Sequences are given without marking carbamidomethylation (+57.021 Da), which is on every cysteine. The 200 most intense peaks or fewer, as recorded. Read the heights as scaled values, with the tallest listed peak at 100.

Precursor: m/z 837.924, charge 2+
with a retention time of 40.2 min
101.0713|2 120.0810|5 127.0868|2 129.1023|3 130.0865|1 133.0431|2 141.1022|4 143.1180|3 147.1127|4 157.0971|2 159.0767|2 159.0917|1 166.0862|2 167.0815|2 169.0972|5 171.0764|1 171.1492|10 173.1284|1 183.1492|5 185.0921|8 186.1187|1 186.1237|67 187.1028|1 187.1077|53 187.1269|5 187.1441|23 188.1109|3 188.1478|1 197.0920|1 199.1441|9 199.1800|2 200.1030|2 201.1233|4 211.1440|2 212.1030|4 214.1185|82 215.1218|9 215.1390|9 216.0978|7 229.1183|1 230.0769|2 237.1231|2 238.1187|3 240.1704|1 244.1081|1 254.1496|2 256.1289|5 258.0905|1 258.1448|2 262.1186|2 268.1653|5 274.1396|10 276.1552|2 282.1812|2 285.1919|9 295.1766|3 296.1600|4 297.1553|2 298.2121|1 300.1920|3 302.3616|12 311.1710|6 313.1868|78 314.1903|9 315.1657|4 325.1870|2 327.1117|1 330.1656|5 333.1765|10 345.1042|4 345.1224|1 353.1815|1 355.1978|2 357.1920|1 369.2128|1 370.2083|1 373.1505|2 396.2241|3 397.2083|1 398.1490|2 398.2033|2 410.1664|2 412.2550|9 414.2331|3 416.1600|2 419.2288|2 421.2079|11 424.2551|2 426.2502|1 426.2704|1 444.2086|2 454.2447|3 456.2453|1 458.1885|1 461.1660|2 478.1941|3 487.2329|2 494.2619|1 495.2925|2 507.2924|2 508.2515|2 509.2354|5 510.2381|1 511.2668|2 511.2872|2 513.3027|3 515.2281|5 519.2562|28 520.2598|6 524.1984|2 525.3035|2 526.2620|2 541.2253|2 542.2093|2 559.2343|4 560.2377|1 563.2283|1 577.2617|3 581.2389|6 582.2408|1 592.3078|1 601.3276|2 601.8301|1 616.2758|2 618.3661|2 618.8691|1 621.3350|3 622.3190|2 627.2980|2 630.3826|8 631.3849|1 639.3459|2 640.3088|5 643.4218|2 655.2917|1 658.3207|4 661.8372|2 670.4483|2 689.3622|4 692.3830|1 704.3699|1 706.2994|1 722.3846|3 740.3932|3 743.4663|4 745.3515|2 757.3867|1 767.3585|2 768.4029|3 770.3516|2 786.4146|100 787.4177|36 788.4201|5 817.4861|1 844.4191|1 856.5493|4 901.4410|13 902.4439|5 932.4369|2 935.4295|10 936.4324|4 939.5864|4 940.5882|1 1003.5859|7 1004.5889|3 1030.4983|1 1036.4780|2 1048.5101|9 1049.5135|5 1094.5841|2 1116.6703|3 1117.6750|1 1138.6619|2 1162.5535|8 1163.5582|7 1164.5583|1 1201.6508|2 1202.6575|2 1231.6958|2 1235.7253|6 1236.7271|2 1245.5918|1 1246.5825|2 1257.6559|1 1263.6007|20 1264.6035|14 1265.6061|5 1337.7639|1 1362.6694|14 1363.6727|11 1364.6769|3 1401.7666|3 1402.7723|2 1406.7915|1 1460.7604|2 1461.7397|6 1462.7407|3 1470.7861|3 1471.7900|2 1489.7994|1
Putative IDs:
- NVVVTNFDPGIWGEK, 0.90
Mods: none; Calculated monoisotopic mass: 1673.8413 Da; Intensity explained: 62%; Neutral mass: 1673.833 Da; Cleavage: one end was not made by the enzyme; Residues whose order the peaks leave open: N1-V2, G10-I11
Peaks accounted for: 786.4146 is y7, 214.1185 is b2, 313.1868 is b3, 186.1237 is a2, 787.4177 is y7 isotope, 519.2562 is y4, 1263.6007 is y11, 1264.6035 is y11 isotope, 1362.6694 is y12, 901.4410 is y8, 1363.6727 is y12 isotope, 171.1492 is VV-CO internal, 333.1765 is y3, 412.2550 is b4, 285.1919 is a3, 199.1441 is VV internal, 314.1903 is b3 isotope, 215.1218 is b2 isotope, 1048.5101 is y9, 1162.5535 is y10, 216.0978 is TN internal, 1163.5582 is y10 isotope, 520.2598 is y4 isotope, 1461.7397 is y13, 788.4201 is y7 2nd isotope, 268.1653 is PGI internal, 902.4439 is y8 isotope, 640.3088 is PGIWGE internal, 120.0810 is immonium F, 1265.6061 is y11 2nd isotope, 187.1269 is a2 isotope, 1049.5135 is y9 isotope, 201.1233 is VT internal, 147.1127 is y1, 296.1600 is b3-NH3, 315.1657 is y3-H2O, 689.3622 is y6, 1462.7407 is y13 isotope, 768.4029 is y7-H2O, 300.1920 is VVT internal, 1364.6769 is y12 2nd isotope, 295.1766 is b3-H2O, 513.3027 is b5, 414.2331 is VVTN internal, 129.1023 is y1-H2O, 478.1941 is TNFD internal, 454.2447 is PGIW internal, 1246.5825 is y11-NH3, 511.2668 is PGIWG internal, 262.1186 is NF internal, 282.1812 is VVT-H2O internal, 495.2925 is b5-H2O, 373.1505 is WGE internal, 258.1448 is y2-H2O, 276.1552 is y2, 130.0865 is y1-NH3, 1030.4983 is y9-H2O, 757.3867 is b7-NH3, 298.2121 is VVV internal, 357.1920 is GIW internal, 1164.5583 is y10 2nd isotope, 197.0920 is b2-NH3, 1245.5918 is y11-H2O, 159.0917 is immonium W, 244.1081 is WG internal, 173.1284 is VT-CO internal

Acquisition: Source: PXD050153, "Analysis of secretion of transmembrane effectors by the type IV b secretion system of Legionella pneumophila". The sample material stems from Legionella pneumophila. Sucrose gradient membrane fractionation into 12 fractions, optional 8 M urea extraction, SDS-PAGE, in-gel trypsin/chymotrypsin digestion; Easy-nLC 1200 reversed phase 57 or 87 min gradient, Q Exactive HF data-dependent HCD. Digested with trypsin. Fragmentation was done with HCD.